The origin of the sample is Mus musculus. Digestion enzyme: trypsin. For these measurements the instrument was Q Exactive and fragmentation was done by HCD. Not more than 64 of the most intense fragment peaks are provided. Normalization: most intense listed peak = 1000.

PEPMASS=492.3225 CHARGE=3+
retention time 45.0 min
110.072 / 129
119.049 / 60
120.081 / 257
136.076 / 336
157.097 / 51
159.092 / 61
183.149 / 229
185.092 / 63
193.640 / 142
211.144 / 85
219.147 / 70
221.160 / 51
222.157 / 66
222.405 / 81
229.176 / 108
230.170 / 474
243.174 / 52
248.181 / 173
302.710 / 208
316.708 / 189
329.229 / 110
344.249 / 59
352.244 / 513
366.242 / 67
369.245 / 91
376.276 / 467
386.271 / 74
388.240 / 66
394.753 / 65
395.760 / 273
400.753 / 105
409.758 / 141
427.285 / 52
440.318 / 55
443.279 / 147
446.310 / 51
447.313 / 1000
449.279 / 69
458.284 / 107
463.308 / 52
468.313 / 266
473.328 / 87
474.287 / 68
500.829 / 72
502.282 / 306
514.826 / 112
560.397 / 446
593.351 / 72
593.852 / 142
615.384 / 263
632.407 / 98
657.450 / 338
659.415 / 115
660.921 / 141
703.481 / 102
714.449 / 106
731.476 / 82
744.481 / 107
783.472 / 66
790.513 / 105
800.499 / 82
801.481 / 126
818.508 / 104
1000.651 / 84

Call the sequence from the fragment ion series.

The neutral mass of the precursor (m/z 492.3225, 3+) is 1473.946 Da.

The y ladder begins at 19.018 (water plus a proton) and is read from the C-terminus:
y1 376.276: +357.258 = K(+229.16)
y2 447.313: +71.037 = A
y3 560.397: +113.084 = L/I
y4 657.450: +97.053 = P
y5 744.481: +87.031 = S
Final y -> MH+: 730.47 = unidentified residues

With a proton (1.007) as the starting point, the b ladder from the N-terminus reads:
b1 386.271: +385.264 = R with the terminal +229.16
b3 632.407: +246.136 = a gap that may be F + V (this step gives no order)
b4 731.476: +99.069 = V
b5 818.508: +87.032 = S

What the steps support is [TMT6plex]-R{246.136}VSPLAK[TMT6plex]; they leave the rest open. Mass does not tell L from I, so L stands for either.

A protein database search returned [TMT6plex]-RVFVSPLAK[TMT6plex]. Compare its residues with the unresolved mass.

- VF: calculated 246.137, observed 246.136
Peptide mass: 1473.944 Da (calculated).

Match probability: 0.99
Assigned peaks: 120.081 imm(F); 157.097 int. SP-CO; 183.149 int. PL-CO; 185.092 int. SP; 193.640 b1^2+; 211.144 int. PL; 230.170 tag ion; 243.174 b2^2+; 316.708 b3^2+; 329.229 y4^2+; 366.242 b4^2+; 376.276 y1; 386.271 b1; 400.753 b5-H2O^2+; 409.758 b5^2+; 447.313 y2; 449.279 b6-H2O^2+; 458.284 b6^2+; 468.313 b2-NH3; 514.826 b7^2+; 560.397 y3; 615.384 b3-NH3; 632.407 b3; 657.450 y4; 703.481 a4; 714.449 b4-NH3; 731.476 b4; 744.481 y5; 790.513 a5; 800.499 b5-H2O; 801.481 b5-NH3; 818.508 b5